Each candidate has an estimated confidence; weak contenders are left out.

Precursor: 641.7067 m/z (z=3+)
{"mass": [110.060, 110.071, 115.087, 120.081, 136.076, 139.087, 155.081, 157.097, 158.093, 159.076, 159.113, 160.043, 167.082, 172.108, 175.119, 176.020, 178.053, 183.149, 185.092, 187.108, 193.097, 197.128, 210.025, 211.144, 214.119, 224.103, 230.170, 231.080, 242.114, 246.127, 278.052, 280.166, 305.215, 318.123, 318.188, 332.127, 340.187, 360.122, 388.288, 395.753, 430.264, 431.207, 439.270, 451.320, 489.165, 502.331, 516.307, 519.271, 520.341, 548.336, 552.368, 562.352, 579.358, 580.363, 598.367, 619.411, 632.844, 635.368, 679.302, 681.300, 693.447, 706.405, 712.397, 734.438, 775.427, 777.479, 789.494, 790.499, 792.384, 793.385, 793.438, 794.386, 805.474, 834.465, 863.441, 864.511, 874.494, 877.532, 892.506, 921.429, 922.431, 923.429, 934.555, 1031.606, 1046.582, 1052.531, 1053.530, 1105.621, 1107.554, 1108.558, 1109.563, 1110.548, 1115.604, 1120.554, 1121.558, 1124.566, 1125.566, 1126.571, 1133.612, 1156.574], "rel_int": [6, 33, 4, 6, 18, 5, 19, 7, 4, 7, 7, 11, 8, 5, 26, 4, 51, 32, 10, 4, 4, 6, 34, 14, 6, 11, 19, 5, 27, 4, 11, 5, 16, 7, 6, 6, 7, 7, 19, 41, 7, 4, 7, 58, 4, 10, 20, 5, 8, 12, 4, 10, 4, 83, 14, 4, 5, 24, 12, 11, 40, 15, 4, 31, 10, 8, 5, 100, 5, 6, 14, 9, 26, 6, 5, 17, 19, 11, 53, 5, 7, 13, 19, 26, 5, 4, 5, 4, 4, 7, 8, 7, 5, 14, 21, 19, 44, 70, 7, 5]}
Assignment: VSK(+304.21)DASPGSPLEK(+304.21)
Probability: 0.99
PTMs: a TMTpro tag on K3 and a TMTpro tag on K13
Elemental formula: C72[13C]14H145N17[15N]4O27
Error: +0.7 ppm
Share of listed intensity explained: 47%
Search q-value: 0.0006
Protein's organism: Mus musculus
Residues the ladder does not order: V1-S2
Fragment ions:
451.320  y1
580.363  y2
693.447  y3
790.499  y4
395.753  y4(2+)
877.532  y5
439.270  y5(2+)
934.555  y6
1031.606  y7
516.307  y7(2+)
187.108  b2
619.411  b3
734.438  b4
805.474  b5
892.506  b6
1046.582  b8
1133.612  b9
562.352  y2-H2O
430.264  y5-H2O(2+)
874.494  b6-H2O
1115.604  b9-H2O
159.113  a2
777.479  a5
864.511  a6
1105.621  a9
224.103  internal SPG-H2O
242.114  internal SPG
340.187  internal PLE
635.368  internal SK(+304.21)D
706.405  internal SK(+304.21)DA
305.215  tag ion

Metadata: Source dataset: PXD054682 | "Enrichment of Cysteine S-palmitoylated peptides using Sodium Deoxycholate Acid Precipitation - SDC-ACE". The study covers Acyrthosiphon pisum and Mus musculus. Conditions of this sample: material: tissue membrane protein fraction (pooled TMT mix of six tissues); tmt channels: kidney, heart, brain, liver, brown adipose tissue, white adipose tissue (2 replicates each), tissue mixture; extract: SDC-ACE enriched de-palmitoylated peptides; method: TMTpro labelling, high pH RP fractionation, Orbitrap Exploris 480, HCD; fraction: high pH fraction 04. Digestion was done with trypsin. The peptide ions were fragmented by HCD.